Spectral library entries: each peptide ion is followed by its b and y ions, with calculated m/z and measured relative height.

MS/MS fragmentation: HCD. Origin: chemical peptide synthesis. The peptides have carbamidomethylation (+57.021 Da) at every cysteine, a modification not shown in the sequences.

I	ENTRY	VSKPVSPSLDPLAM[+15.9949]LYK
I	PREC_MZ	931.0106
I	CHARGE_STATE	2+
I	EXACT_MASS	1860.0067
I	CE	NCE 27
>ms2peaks
147.113[5.6] "y1",187.108[4.8] "b2",310.176[10.1] "y2",315.203[23.7] "b3",412.255[17.3] "b4"
423.260[7.0] "y3",511.324[18.4] "b5",570.296[7.0] "y4",598.356[36.7] "b6",632.336[8.8] "y11 2+"
641.333[7.5] "y5",646.366[1.8] "b13 2+",675.852[14.1] "y12 2+",719.884[7.6] "b14 2+",754.417[1.7] "y6"
773.913[81.9] "y14 2+",776.426[5.5] "b15 2+",782.441[2.4] "b8",837.960[59.5] "y15 2+",851.470[83.8] "y7"
857.958[3.4] "b16 2+",881.476[16.5] "y16 2+",895.525[4.6] "b9",966.496[14.8] "y8",1010.552[41.4] "b10"
1079.581[4.1] "y9",1166.613[6.4] "y10",1220.688[3.3] "b12",1263.665[90.7] "y11",1291.726[3.7] "b13"
1350.697[44.8] "y12",1438.761[2.1] "b14",1449.766[10.3] "y13",1546.819[100.0] "y14",1551.845[4.3] "b15"
1714.908[1.6] "b16"

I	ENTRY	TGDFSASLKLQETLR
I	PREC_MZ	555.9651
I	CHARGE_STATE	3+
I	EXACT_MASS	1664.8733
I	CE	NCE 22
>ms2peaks
159.076[35.3] "b2",175.119[4.8] "y1",274.103[54.4] "b3",380.222[2.1] "y6 2+",389.251[3.7] "y3"
421.172[12.6] "b4",444.269[6.9] "y7 2+",500.811[5.6] "y8 2+",508.204[8.2] "b5",518.293[9.7] "y4"
544.327[36.7] "y9 2+",579.241[2.4] "b6",579.846[56.2] "y10 2+",623.362[100.0] "y11 2+",646.352[8.7] "y5"
696.896[63.0] "y12 2+",754.409[67.6] "y13 2+",759.436[6.9] "y6",782.920[39.2] "y14 2+",887.531[2.4] "y7"
1087.647[1.7] "y9"

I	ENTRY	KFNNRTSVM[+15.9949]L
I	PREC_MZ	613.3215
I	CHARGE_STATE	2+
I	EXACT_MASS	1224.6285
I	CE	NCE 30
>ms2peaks
132.102[7.8] "y1",276.171[19.0] "b2",279.137[67.5] "y2",378.206[7.3] "y3",381.206[1.3] "b6 2+"
390.214[3.8] "b3",424.722[11.5] "b7 2+",474.257[52.0] "b8 2+",504.257[1.7] "b4",547.774[100.0] "b9 2+"
549.274[2.9] "y9 2+",566.285[2.5] "y5",660.358[8.6] "b5",722.387[5.4] "y6",761.405[4.7] "b6"
836.429[10.6] "y7",848.437[11.0] "b7",947.506[37.8] "b8",950.472[51.3] "y8",1094.541[2.4] "b9"
1097.541[56.0] "y9"

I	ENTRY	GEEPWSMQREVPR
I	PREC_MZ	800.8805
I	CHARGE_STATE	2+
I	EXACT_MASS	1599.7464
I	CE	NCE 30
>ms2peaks
175.119[14.6] "y1",187.071[12.1] "b2",272.172[22.6] "y2",371.240[21.1] "y3",500.283[5.0] "y4"
643.327[100.0] "y10 2+",707.848[55.1] "y11 2+",772.370[3.5] "y12 2+",1230.521[14.0] "b10",1329.589[13.0] "b11"
1426.642[3.9] "b12"

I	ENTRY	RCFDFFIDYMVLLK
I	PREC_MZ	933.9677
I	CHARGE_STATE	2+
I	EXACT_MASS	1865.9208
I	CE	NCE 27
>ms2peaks
147.113[32.8] "y1",260.197[71.3] "y2",373.281[49.1] "y3",472.349[14.6] "y4",493.731[9.7] "b7 2+"
551.245[17.3] "b8 2+",579.234[56.5] "b4",632.776[100.0] "b9 2+",698.297[87.9] "b10 2+",747.831[57.1] "b11 2+"
766.453[41.6] "y6",804.373[17.1] "b12 2+",1101.482[91.9] "b8",1264.546[42.8] "b9",1288.701[18.8] "y10"
1395.586[34.1] "b10",1494.654[53.1] "b11",1607.739[16.6] "b12"

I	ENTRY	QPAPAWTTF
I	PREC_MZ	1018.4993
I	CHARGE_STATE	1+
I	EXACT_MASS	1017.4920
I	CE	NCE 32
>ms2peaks
226.119[28.8] "b2",267.134[32.0] "y2",297.156[40.3] "b3",554.261[29.1] "y4",651.325[14.6] "b6"
722.351[100.0] "y6",793.388[35.6] "y7",853.420[23.4] "b8",890.441[8.8] "y8"

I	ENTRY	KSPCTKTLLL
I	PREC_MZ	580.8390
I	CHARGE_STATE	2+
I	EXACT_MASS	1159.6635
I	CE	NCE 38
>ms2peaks
132.102[64.8] "y1",216.134[78.3] "b2",245.186[100.0] "y2",458.750[17.0] "b8 2+",473.276[59.6] "y8 2+"
574.265[32.6] "b5",587.413[22.4] "y5",688.460[31.6] "y6",702.360[75.2] "b6",803.408[22.8] "b7"
916.492[39.2] "b8",945.544[75.9] "y8"

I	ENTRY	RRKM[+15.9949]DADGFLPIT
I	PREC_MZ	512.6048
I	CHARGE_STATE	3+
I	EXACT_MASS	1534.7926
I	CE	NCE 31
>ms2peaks
120.066[11.6] "y1",233.150[0.8] "y2",330.202[9.6] "y3",352.187[1.6] "b5 2+",443.286[0.4] "y4"
445.219[7.1] "b7 2+",473.730[1.5] "b8 2+",547.264[31.4] "b9 2+",588.340[0.5] "b4",603.806[100.0] "b10 2+"
652.332[5.6] "b11 2+",703.367[0.3] "b5",708.874[10.9] "b12 2+",889.431[0.3] "b7"

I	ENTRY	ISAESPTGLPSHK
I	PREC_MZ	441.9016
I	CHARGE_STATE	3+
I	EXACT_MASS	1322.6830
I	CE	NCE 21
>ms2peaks
147.113[1.9] "y1",201.123[22.2] "b2",234.632[6.6] "y4 2+",272.160[0.8] "b3",284.172[1.5] "y2"
319.685[1.4] "y6 2+",370.208[0.8] "y7 2+",371.204[1.2] "y3",401.203[1.2] "b4",418.735[16.3] "y8 2+"
462.251[24.4] "y9 2+",468.257[38.6] "y4",488.235[1.8] "b5",526.772[10.0] "y10 2+",562.291[56.1] "y11 2+"
581.341[1.9] "y5",585.288[1.3] "b6",605.807[100.0] "y12 2+",638.362[10.6] "y6",686.336[0.6] "b7"
739.410[3.6] "y7",743.357[11.6] "b8",836.462[14.0] "y8",856.441[0.6] "b9",923.495[6.4] "y9"
1052.537[1.0] "y10"

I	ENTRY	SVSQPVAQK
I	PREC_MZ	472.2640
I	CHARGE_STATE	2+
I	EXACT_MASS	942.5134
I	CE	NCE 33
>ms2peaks
147.113[12.1] "y1",187.108[38.9] "b2",271.668[3.3] "y5 2+",274.140[5.4] "b3",275.171[9.0] "y2"
346.208[24.5] "y3",445.277[5.8] "y4",542.330[100.0] "y5",670.388[3.2] "y6",757.420[56.6] "y7"

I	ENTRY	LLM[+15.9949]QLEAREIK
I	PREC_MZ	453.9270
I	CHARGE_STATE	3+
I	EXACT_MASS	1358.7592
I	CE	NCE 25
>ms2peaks
147.113[3.8] "y1",227.175[11.4] "b2",260.197[7.9] "y2",308.692[5.2] "y5 2+",373.214[1.4] "y6 2+"
374.211[1.1] "b3",389.239[0.2] "y3",429.756[2.7] "y7 2+",486.271[0.9] "b8 2+",493.785[8.3] "y8 2+"
502.269[0.8] "b4",545.341[0.6] "y4",550.792[4.6] "b9 2+",567.303[100.0] "y9 2+",607.334[0.2] "b10 2+"
615.353[1.2] "b5",616.378[1.6] "y5",623.845[40.8] "y10 2+",744.396[0.4] "b6",745.420[2.6] "y6"
858.504[2.2] "y7",986.563[0.9] "y8",1100.577[0.8] "b9"

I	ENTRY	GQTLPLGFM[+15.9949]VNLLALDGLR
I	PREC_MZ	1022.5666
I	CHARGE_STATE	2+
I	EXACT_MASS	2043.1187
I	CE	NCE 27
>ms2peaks
175.119[2.3] "y1",186.087[7.1] "b2",287.135[29.5] "b3",345.224[13.1] "y3",400.219[7.4] "b4"
460.251[16.8] "y4",497.272[1.9] "b5",573.336[7.0] "y5",610.356[2.6] "b6",644.373[12.2] "y6"
667.377[1.8] "b7",757.457[6.2] "y7",774.434[4.5] "y14 2+",814.446[4.2] "b8",822.961[100.0] "y15 2+"
870.541[2.8] "y8",879.503[9.4] "y16 2+",984.584[10.4] "y9",1083.652[6.7] "y10",1174.593[3.2] "b11"
1230.688[8.7] "y11",1377.756[11.0] "y12",1400.761[2.2] "b13",1434.777[20.1] "y13",1547.861[7.1] "y14"
1584.882[1.8] "b15",1644.914[57.1] "y15"

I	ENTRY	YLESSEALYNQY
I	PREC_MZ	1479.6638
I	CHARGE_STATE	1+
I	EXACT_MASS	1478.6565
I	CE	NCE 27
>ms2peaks
277.155[19.1] "b2",310.140[13.3] "y2",424.183[16.4] "y3",493.229[13.0] "b4",580.261[6.2] "b5"
587.246[14.0] "y4",700.330[15.8] "y5",709.304[23.2] "b6",771.367[10.3] "y6",780.341[100.0] "b7"
893.425[78.1] "b8",900.410[2.7] "y7",1056.488[33.6] "b9",1074.474[2.5] "y9",1170.531[15.1] "b10"
1298.590[28.5] "b11"

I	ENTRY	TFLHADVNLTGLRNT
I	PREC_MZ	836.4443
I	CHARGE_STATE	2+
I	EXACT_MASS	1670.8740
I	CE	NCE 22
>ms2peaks
249.123[11.3] "b2",362.207[4.3] "b3",390.210[14.2] "y3",499.266[40.0] "b4",560.315[22.8] "y5"
570.303[30.1] "b5",655.844[100.0] "y12 2+",661.363[22.8] "y6",685.330[23.6] "b6",712.386[63.0] "y13 2+"
719.894[30.3] "b13 2+",774.447[5.0] "y7",776.915[33.9] "b14 2+",784.399[20.9] "b7",785.920[9.9] "y14 2+"
888.490[29.3] "y8",898.442[8.3] "b8",987.558[13.6] "y9",1011.526[13.9] "b9",1102.585[38.6] "y10"
1112.573[13.3] "b10",1173.622[47.2] "y11",1282.679[10.1] "b12",1310.681[16.3] "y12"